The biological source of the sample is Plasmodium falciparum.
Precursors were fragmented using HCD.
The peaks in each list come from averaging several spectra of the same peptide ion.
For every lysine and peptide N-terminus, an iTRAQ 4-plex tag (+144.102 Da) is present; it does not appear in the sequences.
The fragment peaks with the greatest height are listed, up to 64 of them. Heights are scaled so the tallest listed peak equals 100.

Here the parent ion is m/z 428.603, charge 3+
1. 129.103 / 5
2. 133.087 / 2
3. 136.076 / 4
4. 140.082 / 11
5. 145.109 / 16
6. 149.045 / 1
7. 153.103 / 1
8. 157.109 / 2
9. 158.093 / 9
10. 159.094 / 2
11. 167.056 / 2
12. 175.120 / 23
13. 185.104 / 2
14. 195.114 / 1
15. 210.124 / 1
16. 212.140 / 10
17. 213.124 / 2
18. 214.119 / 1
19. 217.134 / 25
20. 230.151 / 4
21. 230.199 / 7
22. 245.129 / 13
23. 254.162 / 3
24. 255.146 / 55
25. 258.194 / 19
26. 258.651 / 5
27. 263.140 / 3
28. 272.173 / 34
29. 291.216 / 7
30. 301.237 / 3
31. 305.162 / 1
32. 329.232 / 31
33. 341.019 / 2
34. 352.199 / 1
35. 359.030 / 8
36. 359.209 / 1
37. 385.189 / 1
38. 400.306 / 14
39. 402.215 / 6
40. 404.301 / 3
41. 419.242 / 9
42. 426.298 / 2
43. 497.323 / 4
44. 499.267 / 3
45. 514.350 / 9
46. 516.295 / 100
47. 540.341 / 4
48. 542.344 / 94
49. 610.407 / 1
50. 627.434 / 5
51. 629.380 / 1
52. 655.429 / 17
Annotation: 175.12 y1 +R; 272.17 y2 +P; 419.24 y3 +F; 210.12 y3++; 516.30 y4 +P; 258.65 y4++; 629.38 y5 +I; 258.19 b1 +L; 329.23 b2 +A; 542.34 b4 +VN; 655.43 b5 +L; 157.11 y1-H2O; 158.09 y1-NH3; 254.16 y2-H2O; 255.15 y2-NH3; 402.22 y3-NH3; 499.27 y4-NH3; 230.20 a1; 301.24 a2; 400.31 a3; 514.35 a4; 627.43 a5; 214.12 int(VN); 217.13 int(PF-CO); 245.13 int(PF); 145.11 whole tag; 159.09 y1-NH3 isotope
Best candidate: LAVNLIPFPR
Assignment confidence: 0.99
PTMs: only the fixed ones | Calculated mass: 1282.7883 Da | Explained intensity: 86% | Cleavages seen: 8 of 9 | Source protein: Tubulin beta chain (PF10_0084, Q7KQL5) | Residues: 253-262 | Species: Plasmodium falciparum | Order not fixed by the main ion series: V3-N4